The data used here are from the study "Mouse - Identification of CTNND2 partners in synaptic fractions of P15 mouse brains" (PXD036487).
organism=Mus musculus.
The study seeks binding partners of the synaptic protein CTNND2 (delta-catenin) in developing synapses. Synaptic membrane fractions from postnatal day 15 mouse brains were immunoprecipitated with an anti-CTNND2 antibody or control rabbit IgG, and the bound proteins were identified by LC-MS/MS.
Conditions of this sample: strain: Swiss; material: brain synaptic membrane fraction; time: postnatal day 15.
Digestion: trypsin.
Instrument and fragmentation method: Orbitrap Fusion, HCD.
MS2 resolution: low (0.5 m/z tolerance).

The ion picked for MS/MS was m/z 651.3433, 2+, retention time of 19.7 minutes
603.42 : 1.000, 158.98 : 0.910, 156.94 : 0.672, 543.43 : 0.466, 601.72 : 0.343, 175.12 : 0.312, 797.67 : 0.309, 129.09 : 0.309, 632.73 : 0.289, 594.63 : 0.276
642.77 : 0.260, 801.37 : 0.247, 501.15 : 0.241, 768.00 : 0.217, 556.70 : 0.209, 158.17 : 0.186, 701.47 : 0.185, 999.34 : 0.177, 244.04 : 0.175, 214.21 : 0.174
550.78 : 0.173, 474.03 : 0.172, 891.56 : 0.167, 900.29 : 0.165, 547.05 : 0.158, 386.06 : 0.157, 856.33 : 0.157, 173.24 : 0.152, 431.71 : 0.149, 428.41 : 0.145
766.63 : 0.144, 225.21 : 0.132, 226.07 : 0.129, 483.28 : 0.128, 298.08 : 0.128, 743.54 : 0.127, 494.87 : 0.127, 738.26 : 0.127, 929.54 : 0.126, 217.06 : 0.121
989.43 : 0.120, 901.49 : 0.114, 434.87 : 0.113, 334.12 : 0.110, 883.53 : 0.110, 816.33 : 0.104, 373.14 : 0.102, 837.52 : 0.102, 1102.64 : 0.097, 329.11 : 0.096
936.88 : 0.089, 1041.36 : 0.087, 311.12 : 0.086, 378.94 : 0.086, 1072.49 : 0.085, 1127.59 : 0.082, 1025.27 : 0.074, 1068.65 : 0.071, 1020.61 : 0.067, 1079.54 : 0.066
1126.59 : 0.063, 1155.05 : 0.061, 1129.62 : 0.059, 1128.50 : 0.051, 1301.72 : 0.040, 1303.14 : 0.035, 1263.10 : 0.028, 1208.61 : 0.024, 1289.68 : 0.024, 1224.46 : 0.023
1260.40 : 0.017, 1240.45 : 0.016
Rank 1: SEREVSLPTQR, near certain, 99%
Molecular formula: C53H92N18O20
Calculated mass: 1300.6735 Da
Precursor mass error: -1.1 ppm
Intensity explained: 25%
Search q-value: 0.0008
Organism: Mus musculus
Order not shown by the fragments: S1-E2, E4-V5, S6-L7, P8-T9
Explained peaks: 156.94 [y1-H2O]; 175.12 [y1]; 217.06 [b2]; 373.14 [b3]; 483.28 [y4-H2O]; 501.15 [y4]; 543.43 [y9 2+]; 701.47 [y6]; 801.37 [b7]; 929.54 [y8]; 999.34 [b9]; 1068.65 [y9-NH3]; 1127.59 [b10]; 1128.50 [b10 iso1]